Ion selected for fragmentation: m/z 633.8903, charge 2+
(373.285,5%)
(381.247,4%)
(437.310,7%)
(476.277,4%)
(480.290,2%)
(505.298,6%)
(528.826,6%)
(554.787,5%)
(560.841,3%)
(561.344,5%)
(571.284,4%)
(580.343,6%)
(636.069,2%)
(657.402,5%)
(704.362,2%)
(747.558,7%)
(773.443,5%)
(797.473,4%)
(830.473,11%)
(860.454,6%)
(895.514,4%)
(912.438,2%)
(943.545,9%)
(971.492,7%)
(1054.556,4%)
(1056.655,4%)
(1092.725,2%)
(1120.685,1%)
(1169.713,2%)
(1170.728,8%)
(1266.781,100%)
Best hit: PLILGERDILK
Match confidence: 99%
Runners-up: none found
Modifications: none; Formula: C58H103N15O16; Theoretical neutral mass: 1265.7707 Da; Precursor mass error: -3.7 ppm; Matched intensity: 63%; Cleavages seen: 7 of 10; Protein's organism: Flavobacterium johnsoniae; Observed mass: 1265.766 Da; Cleavage: one end was not made by the enzyme; Residues the ladder does not order: E6-D8
Labelled peaks: 373.285 -> y3; 437.310 -> b4; 528.826 -> y9²⁺; 560.841 -> b10²⁺; 773.443 -> y6; 830.473 -> y7; 943.545 -> y8; 1056.655 -> y9; 1120.685 -> b10; 1169.713 -> y10; 1266.781 -> prec

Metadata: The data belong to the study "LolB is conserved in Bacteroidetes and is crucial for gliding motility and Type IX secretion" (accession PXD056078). Source species: Flavobacterium johnsoniae. The protease used was trypsin. Measurements were performed with timsTOF Pro as the instrument.